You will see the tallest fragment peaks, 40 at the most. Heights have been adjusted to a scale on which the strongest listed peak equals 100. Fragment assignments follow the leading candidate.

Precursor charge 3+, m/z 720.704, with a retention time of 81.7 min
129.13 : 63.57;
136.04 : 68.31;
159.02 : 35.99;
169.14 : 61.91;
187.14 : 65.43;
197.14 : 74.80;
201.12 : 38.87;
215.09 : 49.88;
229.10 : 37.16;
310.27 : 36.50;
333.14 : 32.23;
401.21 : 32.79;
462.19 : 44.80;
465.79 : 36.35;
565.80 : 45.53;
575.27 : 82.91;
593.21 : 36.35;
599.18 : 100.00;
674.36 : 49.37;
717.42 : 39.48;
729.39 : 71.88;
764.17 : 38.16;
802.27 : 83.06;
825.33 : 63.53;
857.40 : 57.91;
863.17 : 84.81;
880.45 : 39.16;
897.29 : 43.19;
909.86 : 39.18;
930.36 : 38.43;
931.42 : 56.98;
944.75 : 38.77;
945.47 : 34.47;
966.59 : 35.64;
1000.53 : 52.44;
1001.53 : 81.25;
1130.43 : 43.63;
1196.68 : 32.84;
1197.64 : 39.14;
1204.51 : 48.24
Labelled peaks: 159.02: b2; 333.14: y3; 401.21: b4; 462.19: y4; 565.80: b10++; 575.27: y5; 674.36: y6; 802.27: y7; 880.45: y15++; 931.42: y8; 944.75: y16++; 1001.53: y17++ or b9; 1130.43: b10
Candidates, best first:
* TGLEAERLMEVEQVLESAR [high, 99%]
PTMs: none
Molecular formula: C90H154N26O33S
Calculated monoisotopic mass: 2159.0892 Da
Bonds covered: 10 of 18
Neutral mass: 2159.090 Da

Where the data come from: Enzyme used for proteolysis: trypsin. Mass spectrometer Orbitrap Fusion, fragmentation HCD. MS2 resolution: low (0.5 m/z tolerance).